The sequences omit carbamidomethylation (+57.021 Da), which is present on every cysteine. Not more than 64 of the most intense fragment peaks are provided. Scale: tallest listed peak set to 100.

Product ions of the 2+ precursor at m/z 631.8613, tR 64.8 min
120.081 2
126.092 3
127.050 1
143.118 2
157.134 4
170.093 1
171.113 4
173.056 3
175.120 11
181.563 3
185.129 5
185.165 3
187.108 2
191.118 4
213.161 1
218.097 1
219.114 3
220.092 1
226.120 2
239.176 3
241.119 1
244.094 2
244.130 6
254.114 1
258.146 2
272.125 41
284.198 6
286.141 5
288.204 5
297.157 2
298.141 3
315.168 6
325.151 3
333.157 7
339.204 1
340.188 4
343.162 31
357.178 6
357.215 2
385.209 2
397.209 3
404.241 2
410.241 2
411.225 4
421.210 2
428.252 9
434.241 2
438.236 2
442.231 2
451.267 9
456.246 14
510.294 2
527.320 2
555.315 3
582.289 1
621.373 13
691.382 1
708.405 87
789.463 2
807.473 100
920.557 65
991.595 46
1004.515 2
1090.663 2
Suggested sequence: GDVALVSK[+42.0106]YLR [99%]
Elemental formula: C57H95N15O17
Precursor error: +4.0 ppm
Intensity explained: 89%
Bond coverage: 9 of 10
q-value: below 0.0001
Protein match: Aldehyde dehydrogenase 5, mitochondrial (ALD5, P40047)
Protein positions: 141-151
Protein's organism: Saccharomyces cerevisiae
Residues the ladder does not order: G1-D2
Marked peaks:
120.081 2 n/a
126.092 3 imm K(ac)-NH3
127.050 1 n/a
143.118 2 imm K(ac)
157.134 4 int. AL-CO
170.093 1 n/a
171.113 4 int. VA
173.056 3 b2
175.120 11 y1
181.563 3 n/a
185.129 5 int. AL
185.165 3 int. LV-CO
187.108 2 int. VS
191.118 4 n/a
213.161 1 int. LV
218.097 1 n/a
219.114 3 n/a
220.092 1 n/a
226.120 2 n/a
239.176 3 n/a
241.119 1 n/a
244.094 2 n/a
244.130 6 a3
254.114 1 b3-H2O
258.146 2 int. SK[+42.0106]
272.125 41 b3
284.198 6 int. VAL
286.141 5 int. DVA
288.204 5 y2
297.157 2 n/a
298.141 3 n/a
315.168 6 a4
325.151 3 b4-H2O
333.157 7 n/a
339.204 1 int. VSK[+42.0106]-H2O
340.188 4 n/a
343.162 31 b4
357.178 6 n/a
357.215 2 int. VSK[+42.0106]
385.209 2 n/a
397.209 3 n/a
404.241 2 y6(2+)
410.241 2 n/a
411.225 4 n/a
421.210 2 int. SK[+42.0106]Y
428.252 9 a5
434.241 2 y3-NH3
438.236 2 b5-H2O
442.231 2 n/a
451.267 9 y3
456.246 14 b5
510.294 2 n/a
527.320 2 a6
555.315 3 b6
582.289 1 n/a
621.373 13 y4
691.382 1 y5-NH3
708.405 87 y5
789.463 2 y6-H2O
807.473 100 y6
920.557 65 y7
991.595 46 y8
1004.515 2 n/a
1090.663 2 y9

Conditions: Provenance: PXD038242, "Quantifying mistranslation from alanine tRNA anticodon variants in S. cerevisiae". Origin (species): Saccharomyces cerevisiae. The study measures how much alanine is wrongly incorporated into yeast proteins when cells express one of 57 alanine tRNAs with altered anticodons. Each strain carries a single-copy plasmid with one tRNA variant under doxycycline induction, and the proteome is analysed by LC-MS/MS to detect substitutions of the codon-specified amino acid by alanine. Enzyme used for proteolysis: trypsin. MS/MS on Orbitrap Eclipse, fragmentation by HCD.